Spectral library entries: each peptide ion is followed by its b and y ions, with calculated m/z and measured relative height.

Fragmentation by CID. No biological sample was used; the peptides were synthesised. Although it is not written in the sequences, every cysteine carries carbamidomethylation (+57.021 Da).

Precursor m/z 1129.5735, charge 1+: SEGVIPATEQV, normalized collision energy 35
```text
mz:644.3250 ab:999 <y6>
mz:654.3457 ab:40 <b7>
mz:755.3934 ab:40 <b8>
mz:757.4091 ab:120 <y7>
mz:856.4775 ab:10 <y8>
mz:884.4360 ab:140 <b9>
mz:913.4989 ab:60 <y9>
mz:1012.4946 ab:210 <b10>
```

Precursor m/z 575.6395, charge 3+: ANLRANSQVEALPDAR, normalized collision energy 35
```text
mz:229.6215 ab:70 <y4++>
mz:246.1561 ab:160 <y2>
mz:286.1635 ab:20 <y5++>
mz:361.1830 ab:40 <y3>
mz:364.1959 ab:10 <b7++>
mz:386.2034 ab:30 <y7++>
mz:428.2252 ab:100 <b8++>
mz:435.7376 ab:100 <y8++>
mz:455.2725 ab:60 <b4>
mz:458.2358 ab:999 <y4>
mz:477.7594 ab:290 <b9++>
mz:499.7669 ab:30 <y9++>
mz:526.3096 ab:40 <b5>
mz:542.2807 ab:430 <b10++>
mz:543.2829 ab:80 <y10++>
mz:571.3198 ab:40 <y5>
mz:600.3044 ab:10 <y11++>
mz:634.3413 ab:949 <b12++>
mz:640.3525 ab:40 <b6>
mz:642.3569 ab:330 <y6>
mz:682.8677 ab:20 <b13++>
mz:713.8735 ab:20 <y13++>
mz:727.3846 ab:20 <b7>
mz:740.3812 ab:70 <b14++>
mz:770.4155 ab:30 <y14++>
mz:771.3995 ab:360 <y7>
mz:855.4431 ab:110 <b8>
mz:870.4680 ab:100 <y8>
mz:954.5115 ab:70 <b9>
mz:1154.5913 ab:20 <b11>
mz:1267.6753 ab:20 <b12>
```

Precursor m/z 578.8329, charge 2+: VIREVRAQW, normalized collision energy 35
```text
mz:205.0972 ab:87 <y1>
mz:213.1598 ab:43 <b2>
mz:369.2609 ab:217 <b3>
mz:377.2401 ab:478 <b6++>
mz:404.1928 ab:130 <y3>
mz:412.7587 ab:261 <b7++>
mz:472.7567 ab:304 <y7++>
mz:476.7880 ab:999 <b8++>
mz:498.3035 ab:478 <b4>
mz:529.2987 ab:130 <y8++>
mz:560.2939 ab:261 <y4>
mz:597.3719 ab:174 <b5>
mz:659.3624 ab:695 <y5>
mz:753.4730 ab:43 <b6>
mz:788.4050 ab:478 <y6>
```

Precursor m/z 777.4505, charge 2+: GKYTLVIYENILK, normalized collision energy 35
```text
mz:260.1969 ab:40 <y2>
mz:331.6972 ab:80 <b6++>
mz:349.1870 ab:80 <b3>
mz:373.2809 ab:30 <y3>
mz:450.2347 ab:80 <b4>
mz:487.3239 ab:160 <y4>
mz:534.2922 ab:30 <b9++>
mz:563.3188 ab:350 <b5>
mz:616.3665 ab:220 <y5>
mz:647.8557 ab:20 <b11++>
mz:662.3872 ab:470 <b6>
mz:684.8923 ab:10 <y11++>
mz:704.3978 ab:10 <b12++>
mz:748.9398 ab:50 <y12++>
mz:779.4298 ab:20 <y6>
mz:892.5139 ab:979 <y7>
mz:938.5346 ab:140 <b8>
mz:991.5823 ab:999 <y8>
mz:1067.5771 ab:110 <b9>
mz:1104.6664 ab:270 <y9>
mz:1181.6201 ab:30 <b10>
mz:1205.7140 ab:310 <y10>
mz:1294.7042 ab:100 <b11>
mz:1368.7773 ab:300 <y11>
mz:1407.7882 ab:100 <b12>
```

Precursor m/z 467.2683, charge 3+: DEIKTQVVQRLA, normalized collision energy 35
```text
mz:244.1530 ab:30 <y4++>
mz:245.0768 ab:270 <b2>
mz:293.6872 ab:180 <y5++>
mz:343.2214 ab:50 <y6++>
mz:358.1609 ab:110 <b3>
mz:359.2401 ab:80 <y3>
mz:407.7189 ab:240 <b7++>
mz:457.2531 ab:250 <b8++>
mz:487.2987 ab:629 <y4>
mz:521.8220 ab:310 <y9++>
mz:578.3641 ab:999 <y10++>
mz:586.3671 ab:370 <y5>
mz:587.3035 ab:130 <b5>
mz:599.3329 ab:80 <b10++>
mz:642.8853 ab:20 <y11++>
mz:655.8750 ab:170 <b11++>
mz:685.4355 ab:50 <y6>
mz:715.3621 ab:140 <b6>
mz:814.4305 ab:230 <b7>
mz:914.5418 ab:10 <y8>
```

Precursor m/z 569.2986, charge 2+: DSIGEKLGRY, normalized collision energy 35
```text
mz:182.0812 ab:104 <y1>
mz:203.0663 ab:30 <b2>
mz:316.1503 ab:30 <b3>
mz:318.6950 ab:45 <y5++>
mz:338.1823 ab:30 <y2>
mz:373.1718 ab:60 <b4>
mz:383.2163 ab:30 <y6++>
mz:395.2037 ab:388 <y3>
mz:411.7271 ab:343 <y7++>
mz:468.2691 ab:522 <y8++>
mz:478.7616 ab:760 <b9++>
mz:502.2144 ab:89 <b5>
mz:508.2878 ab:477 <y4>
mz:511.7851 ab:999 <y9++>
mz:630.3093 ab:30 <b6>
mz:636.3828 ab:403 <y5>
mz:743.3934 ab:134 <b7>
mz:765.4254 ab:149 <y6>
mz:822.4468 ab:626 <y7>
mz:935.5309 ab:45 <y8>
mz:956.5160 ab:134 <b9>
```

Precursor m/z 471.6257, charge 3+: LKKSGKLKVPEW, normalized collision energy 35
```text
mz:205.0972 ab:110 <y1>
mz:242.1863 ab:40 <b2>
mz:321.7185 ab:70 <b6++>
mz:378.2605 ab:20 <b7++>
mz:431.1925 ab:50 <y3>
mz:442.3080 ab:10 <b8++>
mz:450.2711 ab:30 <y7++>
mz:491.8422 ab:60 <b9++>
mz:522.2979 ab:30 <y9++>
mz:530.2609 ab:20 <y4>
mz:540.3686 ab:40 <b10++>
mz:586.3453 ab:180 <y10++>
mz:604.8899 ab:999 <b11++>
mz:642.4297 ab:30 <b6>
mz:650.3928 ab:60 <y11++>
mz:658.3559 ab:20 <y5>
mz:771.4399 ab:30 <y6>
mz:982.6772 ab:20 <b9>
```